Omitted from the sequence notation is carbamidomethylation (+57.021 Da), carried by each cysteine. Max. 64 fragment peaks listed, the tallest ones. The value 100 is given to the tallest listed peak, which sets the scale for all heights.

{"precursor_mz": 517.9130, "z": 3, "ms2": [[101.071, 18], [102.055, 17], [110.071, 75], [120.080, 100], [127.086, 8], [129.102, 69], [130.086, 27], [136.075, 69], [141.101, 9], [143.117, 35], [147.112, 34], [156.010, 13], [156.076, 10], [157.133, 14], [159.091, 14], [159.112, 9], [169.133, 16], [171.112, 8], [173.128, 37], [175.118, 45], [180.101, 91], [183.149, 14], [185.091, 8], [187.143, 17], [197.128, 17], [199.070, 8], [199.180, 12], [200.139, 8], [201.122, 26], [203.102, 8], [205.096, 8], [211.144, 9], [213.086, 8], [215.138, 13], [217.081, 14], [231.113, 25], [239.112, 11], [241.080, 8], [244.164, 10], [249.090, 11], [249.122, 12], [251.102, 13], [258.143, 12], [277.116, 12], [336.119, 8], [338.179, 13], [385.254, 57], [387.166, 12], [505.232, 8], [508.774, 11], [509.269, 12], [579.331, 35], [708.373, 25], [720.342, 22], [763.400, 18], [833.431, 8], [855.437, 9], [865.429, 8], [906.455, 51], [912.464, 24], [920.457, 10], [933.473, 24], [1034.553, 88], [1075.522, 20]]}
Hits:
1) IM[Oxidation]TDYGFEGHPLR | firm, 98%
Elemental formula: C69H102N18O21S
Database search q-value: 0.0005
Peak annotations:
Imm-E: 102.055
Imm-H: 110.071
Imm-F: 120.080
Imm-Y: 136.075
y1: 175.118
b2-CH4SO: 197.128
internal-DYG: 336.119
y3: 385.254
y5: 579.331
y6: 708.373
y7: 855.437
y8: 912.464
y9: 1075.522

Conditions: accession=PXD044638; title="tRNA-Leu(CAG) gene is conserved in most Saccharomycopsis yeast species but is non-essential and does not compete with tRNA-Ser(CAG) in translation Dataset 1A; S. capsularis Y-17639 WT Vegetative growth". The analysed material came from Saccharomycopsis capsularis. Sample details: strain: NRRL Y-17639; genotype: wild type; material: cells; medium: YPD agar; time: vegetative growth, 3 days. The digestion used trypsin. Instrument for these spectra: Q Exactive. Processing: isotope clusters collapsed and converted to charge 1; other peaks left as measured.